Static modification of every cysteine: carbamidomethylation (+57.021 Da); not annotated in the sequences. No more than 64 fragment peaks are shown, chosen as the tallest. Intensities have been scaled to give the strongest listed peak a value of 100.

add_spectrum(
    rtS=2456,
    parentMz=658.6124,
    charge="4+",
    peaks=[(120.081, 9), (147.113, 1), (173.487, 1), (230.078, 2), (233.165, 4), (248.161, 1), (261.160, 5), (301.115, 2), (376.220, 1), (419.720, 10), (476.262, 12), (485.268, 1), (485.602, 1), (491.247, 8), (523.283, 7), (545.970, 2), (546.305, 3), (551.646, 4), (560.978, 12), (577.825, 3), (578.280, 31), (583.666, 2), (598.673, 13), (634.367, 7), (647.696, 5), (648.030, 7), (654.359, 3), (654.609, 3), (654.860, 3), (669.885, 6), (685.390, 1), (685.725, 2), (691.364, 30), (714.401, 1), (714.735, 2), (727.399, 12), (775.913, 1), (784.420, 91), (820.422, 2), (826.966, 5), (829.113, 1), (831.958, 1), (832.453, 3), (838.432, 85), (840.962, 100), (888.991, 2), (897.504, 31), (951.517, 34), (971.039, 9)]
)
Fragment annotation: F immonium = 120.081; y1 = 147.113; int DN = 230.078; int IF-CO = 233.165; y2 = 248.161; int IF = 261.160; int ADN = 301.115; y3 = 376.220; y7++ = 419.720; y8++ = 476.262; b13+++ = 485.268; b13+++ 13C = 485.602; y4 = 491.247; b14+++ = 523.283; b15+++ = 560.978; b10++ = 577.825; y5 = 578.280; b16+++ = 598.673; b11++ = 634.367; b17+++ = 647.696; b17+++ 13C = 648.030; prec-NH3++++ = 654.359; prec-NH3++++ 13C = 654.609; prec-NH3++++ 13C2 = 654.860; b12++ = 669.885; b18+++ = 685.390; b18+++ 13C = 685.725; y6 = 691.364; b19+++ = 714.401; b19+++ 13C = 714.735; b13++ = 727.399; b14-NH3++ = 775.913; b14++ = 784.420; y7-H2O = 820.422; b22+++ = 829.113; b15-H2O++ = 831.958; b15-NH3++ = 832.453; y7 = 838.432; b15++ = 840.962; b16-NH3++ = 888.991; b16++ = 897.504; y8 = 951.517; b17++ = 971.039
Sequences that fit:
  NNVRRQATTIIADNIIFLSDQTK (prob. 99%)
PTMs: none
Elemental formula: C113H191N35O37
Matched intensity: 97%
Bond coverage: 13 of 22
Source protein: Single-stranded DNA-binding protein, mitochondrial (SSBP1, Q04837)
Position in protein: 123-145
Measured neutral mass: 2630.420 Da
Residues the ladder does not order: N1-I10

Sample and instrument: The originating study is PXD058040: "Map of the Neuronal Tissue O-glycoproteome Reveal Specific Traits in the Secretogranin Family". The biological material was derived from Homo sapiens. For digestion, trypsin was used. Setup: Orbitrap Fusion, HCD.